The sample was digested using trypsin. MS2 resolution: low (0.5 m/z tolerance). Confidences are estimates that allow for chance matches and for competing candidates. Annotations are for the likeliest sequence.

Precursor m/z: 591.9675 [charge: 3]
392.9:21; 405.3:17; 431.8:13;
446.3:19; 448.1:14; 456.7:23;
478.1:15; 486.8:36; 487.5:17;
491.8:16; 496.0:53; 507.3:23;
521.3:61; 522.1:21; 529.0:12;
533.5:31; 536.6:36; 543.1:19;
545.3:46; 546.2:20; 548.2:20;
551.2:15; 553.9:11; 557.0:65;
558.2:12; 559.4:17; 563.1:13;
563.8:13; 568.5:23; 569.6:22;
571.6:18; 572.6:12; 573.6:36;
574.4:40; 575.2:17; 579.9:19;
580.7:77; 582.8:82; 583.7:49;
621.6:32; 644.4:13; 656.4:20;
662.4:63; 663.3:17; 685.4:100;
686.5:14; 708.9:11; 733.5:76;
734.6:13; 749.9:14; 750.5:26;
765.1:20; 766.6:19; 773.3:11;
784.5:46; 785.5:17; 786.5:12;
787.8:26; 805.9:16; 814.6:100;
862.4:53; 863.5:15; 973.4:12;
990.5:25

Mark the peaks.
{"b_7++": 392.9, "y_3": 405.3, "y_7++": 431.8, "b_8++": 456.7, "y_8++": 496.0, "b_9++": 521.3, "y_4": 533.5, "y_9++": 545.3, "b_10++": 557.0, "b_11++": 621.6, "y_11++ or y_5-H2O": 644.4, "y_5": 662.4, "y_5 iso1": 663.3, "b_6 or b_12++": 685.4, "y_12++": 708.9, "y_6": 733.5, "y_6 iso1": 734.6, "b_13++": 749.9, "b_7": 784.5, "b_7 iso1": 785.5, "b_14++": 814.6, "y_7": 862.4, "y_7 iso1": 863.5, "y_8": 990.5}

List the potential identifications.
TKQEVVVQEAEQEEK
Match confidence: high

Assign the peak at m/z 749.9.
The ion at m/z 749.9 is b_13++, corresponding to the first 13 residues (TKQEVVVQEAEQE), charge 2+.

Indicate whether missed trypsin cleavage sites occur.
1 missed: after K2.